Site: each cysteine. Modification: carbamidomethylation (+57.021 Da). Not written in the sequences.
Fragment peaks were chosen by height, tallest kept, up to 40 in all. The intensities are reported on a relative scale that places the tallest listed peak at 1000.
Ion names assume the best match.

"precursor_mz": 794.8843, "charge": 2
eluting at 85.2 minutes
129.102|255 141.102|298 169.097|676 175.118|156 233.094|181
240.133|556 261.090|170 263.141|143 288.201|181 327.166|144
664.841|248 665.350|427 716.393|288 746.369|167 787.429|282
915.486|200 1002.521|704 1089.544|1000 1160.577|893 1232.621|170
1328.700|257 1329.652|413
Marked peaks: 175.118 = y1 +R, 288.201 = y2 +L, 716.393 = y6, 787.429 = y7 +A, 915.486 = y8 +Q, 1002.521 = y9 +S, 1089.544 = y10 +S, 1160.577 = y11 +A, 1328.700 = y13 +PA, 664.841 = y13 2+, 261.090 = b2 +ME, 233.094 = a2, 141.102 = PA-CO internal, 169.097 = PA internal, 240.133 = PAA internal, 327.166 = PAAS internal
Best candidate: MEPAASSQAAVEELR
ID confidence: 99%
Lower-ranked matches: none in contention
Modifications: none | Intensity explained: 80% | Precursor neutral mass: 1587.754 Da

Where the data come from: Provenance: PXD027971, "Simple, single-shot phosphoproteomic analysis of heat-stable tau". Species listed for the study: Macaca mulatta and Rattus norvegicus. The sample: material: dorsolateral prefrontal cortex; time: 7 years of age; age group: young; extract: heat-stable fraction, total lysate (unenriched). Cleaved with trypsin. Instrument of acquisition: Q Exactive.